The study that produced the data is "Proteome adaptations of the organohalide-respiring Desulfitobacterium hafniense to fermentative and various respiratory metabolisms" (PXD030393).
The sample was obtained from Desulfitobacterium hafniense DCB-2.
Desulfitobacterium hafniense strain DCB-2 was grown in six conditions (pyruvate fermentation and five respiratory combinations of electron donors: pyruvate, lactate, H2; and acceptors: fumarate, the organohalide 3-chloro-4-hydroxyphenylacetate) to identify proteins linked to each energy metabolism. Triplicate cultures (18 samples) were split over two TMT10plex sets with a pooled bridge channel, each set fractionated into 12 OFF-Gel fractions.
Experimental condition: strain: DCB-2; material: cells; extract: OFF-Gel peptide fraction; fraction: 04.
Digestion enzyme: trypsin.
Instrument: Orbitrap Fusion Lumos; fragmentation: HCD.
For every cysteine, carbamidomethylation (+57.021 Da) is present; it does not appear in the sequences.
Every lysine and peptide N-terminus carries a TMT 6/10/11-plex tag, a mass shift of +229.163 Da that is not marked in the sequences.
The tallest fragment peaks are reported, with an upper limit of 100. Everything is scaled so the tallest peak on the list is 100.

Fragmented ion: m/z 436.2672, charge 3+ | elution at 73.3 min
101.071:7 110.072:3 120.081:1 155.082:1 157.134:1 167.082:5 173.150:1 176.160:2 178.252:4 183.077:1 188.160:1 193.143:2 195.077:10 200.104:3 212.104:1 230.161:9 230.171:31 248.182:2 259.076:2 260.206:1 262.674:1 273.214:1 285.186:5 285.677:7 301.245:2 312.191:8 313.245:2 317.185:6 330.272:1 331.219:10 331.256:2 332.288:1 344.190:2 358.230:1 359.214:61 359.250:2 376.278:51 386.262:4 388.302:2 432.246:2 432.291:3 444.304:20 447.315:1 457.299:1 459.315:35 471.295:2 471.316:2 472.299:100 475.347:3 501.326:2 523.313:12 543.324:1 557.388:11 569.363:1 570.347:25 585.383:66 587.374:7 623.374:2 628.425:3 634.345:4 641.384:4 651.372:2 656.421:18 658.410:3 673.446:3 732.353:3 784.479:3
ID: ELLAQM(ox)K 0.99
Formula: C52[13C]8H105N11[15N]2O16S
Monoisotopic mass: 1305.7732 Da
Precursor error: +5.0 ppm
Explained intensity: 75%
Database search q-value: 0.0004
Protein match: Prokaryotic membrane lipoprotein lipid attachment site profile (Dhaf_4456, B8FVQ8)
Position in protein: 108-114
Organism: Desulfitobacterium hafniense
Neutral mass: 1305.780 Da
Identified fragments: 376.278 y1; 523.313 y2; 651.372 y3; 359.214 b1; 472.299 b2; 585.383 b3; 656.421 b4; 784.479 b5; 359.250 y1-NH3; 459.315 y2-CH4SO; 587.374 y3-CH4SO; 634.345 y3-NH3; 658.410 y4-CH4SO; 331.219 a1; 444.304 a2; 557.388 a3; 628.425 a4; 200.104 internal AQ; 101.071 imm(Q); 230.171 cleaved tag